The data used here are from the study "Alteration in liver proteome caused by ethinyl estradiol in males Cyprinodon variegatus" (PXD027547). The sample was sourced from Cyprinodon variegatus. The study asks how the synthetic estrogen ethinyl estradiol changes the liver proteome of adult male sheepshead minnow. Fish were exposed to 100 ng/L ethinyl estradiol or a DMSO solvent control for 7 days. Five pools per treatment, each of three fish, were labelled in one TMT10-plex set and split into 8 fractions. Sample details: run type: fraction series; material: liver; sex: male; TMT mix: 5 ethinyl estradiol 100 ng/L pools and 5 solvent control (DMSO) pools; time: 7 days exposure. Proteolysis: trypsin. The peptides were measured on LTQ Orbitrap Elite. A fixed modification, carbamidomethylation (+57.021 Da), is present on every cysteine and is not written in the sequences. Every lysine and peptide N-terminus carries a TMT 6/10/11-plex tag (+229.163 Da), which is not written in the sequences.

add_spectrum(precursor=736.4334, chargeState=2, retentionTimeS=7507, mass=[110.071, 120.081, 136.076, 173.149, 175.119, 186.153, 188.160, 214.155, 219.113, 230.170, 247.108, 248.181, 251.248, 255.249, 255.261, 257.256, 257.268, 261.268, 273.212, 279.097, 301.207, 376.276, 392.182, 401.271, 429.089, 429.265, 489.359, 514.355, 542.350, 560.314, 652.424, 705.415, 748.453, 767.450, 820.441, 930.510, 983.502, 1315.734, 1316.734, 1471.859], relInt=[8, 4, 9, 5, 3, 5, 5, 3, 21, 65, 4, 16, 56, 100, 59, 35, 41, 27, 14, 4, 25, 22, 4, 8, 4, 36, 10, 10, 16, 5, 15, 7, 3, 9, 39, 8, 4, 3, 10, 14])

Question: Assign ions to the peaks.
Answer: 136.076 -> imm Y; 230.170 -> whole tag; 273.212 -> a1+; 301.207 -> b1+; 376.276 -> y1+; 392.182 -> internal LYD; 401.271 -> a2+; 429.265 -> b2+; 489.359 -> y2+; 514.355 -> a3+; 542.350 -> b3+; 652.424 -> y3+; 705.415 -> b4+; 767.450 -> y4+; 820.441 -> b5+; 930.510 -> y5+; 983.502 -> b6+; 1471.859 -> precursor+

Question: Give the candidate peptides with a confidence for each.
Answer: AQLYDYLK
ID confidence: 0.99

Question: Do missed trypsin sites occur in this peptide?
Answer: None.

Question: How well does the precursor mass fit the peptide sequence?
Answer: The calculated m/z comes out at 736.4317, for an error of +2.3 ppm.